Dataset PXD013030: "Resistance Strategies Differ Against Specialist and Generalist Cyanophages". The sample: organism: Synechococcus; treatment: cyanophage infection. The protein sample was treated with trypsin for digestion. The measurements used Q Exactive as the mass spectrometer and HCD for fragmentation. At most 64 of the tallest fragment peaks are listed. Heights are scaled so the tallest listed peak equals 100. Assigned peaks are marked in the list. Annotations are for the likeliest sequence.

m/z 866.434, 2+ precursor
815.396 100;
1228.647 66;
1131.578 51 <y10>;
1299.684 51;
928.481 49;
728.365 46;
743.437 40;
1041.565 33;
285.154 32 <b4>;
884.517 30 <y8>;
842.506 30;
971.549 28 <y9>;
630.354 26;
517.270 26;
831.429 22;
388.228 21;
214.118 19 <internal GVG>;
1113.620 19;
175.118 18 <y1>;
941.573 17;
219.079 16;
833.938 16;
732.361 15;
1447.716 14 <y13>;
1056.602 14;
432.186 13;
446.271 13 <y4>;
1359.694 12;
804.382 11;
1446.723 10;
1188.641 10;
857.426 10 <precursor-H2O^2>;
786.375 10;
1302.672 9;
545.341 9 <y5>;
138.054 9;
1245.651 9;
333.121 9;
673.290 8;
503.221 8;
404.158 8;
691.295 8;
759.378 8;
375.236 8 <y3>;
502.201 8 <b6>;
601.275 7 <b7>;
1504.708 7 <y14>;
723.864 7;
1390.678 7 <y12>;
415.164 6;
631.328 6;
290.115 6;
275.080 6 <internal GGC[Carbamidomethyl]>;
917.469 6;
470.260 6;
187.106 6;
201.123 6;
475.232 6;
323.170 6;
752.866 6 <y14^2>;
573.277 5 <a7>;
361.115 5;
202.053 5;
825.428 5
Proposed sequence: AGVGGC[Carbamidomethyl]VC[Carbamidomethyl]SPLEVASLR [90%]
Modifications: carbamidomethylation on C6 and carbamidomethylation on C8
Calculated monoisotopic mass: 1730.8444 Da
Intensity explained: 25%
Bond coverage: 11 of 16
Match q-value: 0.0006
Precursor neutral mass: 1730.853 Da